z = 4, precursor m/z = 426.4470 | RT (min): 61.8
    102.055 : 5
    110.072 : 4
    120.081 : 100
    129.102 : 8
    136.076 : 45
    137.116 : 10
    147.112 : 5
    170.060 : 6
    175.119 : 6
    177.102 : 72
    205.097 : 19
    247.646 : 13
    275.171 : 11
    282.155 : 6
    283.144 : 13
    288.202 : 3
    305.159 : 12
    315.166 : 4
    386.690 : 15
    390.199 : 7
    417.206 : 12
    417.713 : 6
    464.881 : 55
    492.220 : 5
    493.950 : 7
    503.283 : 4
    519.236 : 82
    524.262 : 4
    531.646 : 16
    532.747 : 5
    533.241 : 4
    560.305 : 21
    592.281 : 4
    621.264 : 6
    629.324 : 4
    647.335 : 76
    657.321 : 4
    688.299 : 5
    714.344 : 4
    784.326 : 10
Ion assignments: y(1) +R (175.119), y(3)^2+ +RY (247.646), y(4)^2+ +N[Deamidated] (305.159), y(5)^2+ +Y (386.690), y(7)^2+ +YE (532.747), y(10)^3+ +GRD (464.881), y(11)^3+ +Y (519.236), b(4) (524.262), y(4)-NH3 (592.281), y(10)-NH3^2+ (688.299), a(2) (283.144), internal YGRD (492.220), imm E (102.055), imm F (120.081), imm Y (136.076)
Putative peptide: FYGRDYEYN[Deamidated]RYR (99%)
Formula: C78H103N21O23; Calculated monoisotopic mass: 1701.7536 Da; Share of listed intensity explained: 53%; From protein: Heterogeneous nuclear ribonucleoprotein U-like protein 2 (HNRNPUL2, Q1KMD3); Species: Homo sapiens; Measured neutral mass: 1701.759 Da

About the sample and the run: Sampled organism(s): Homo sapiens. Sample conditions: material: prostate tissue, FFPE radical prostatectomy; extract: whole cell protein extract, FASP digest; method: super-SILAC spike-in, SAX fractionation, Q Exactive. Cleavage enzyme: trypsin. MS2 fragmentation method: HCD.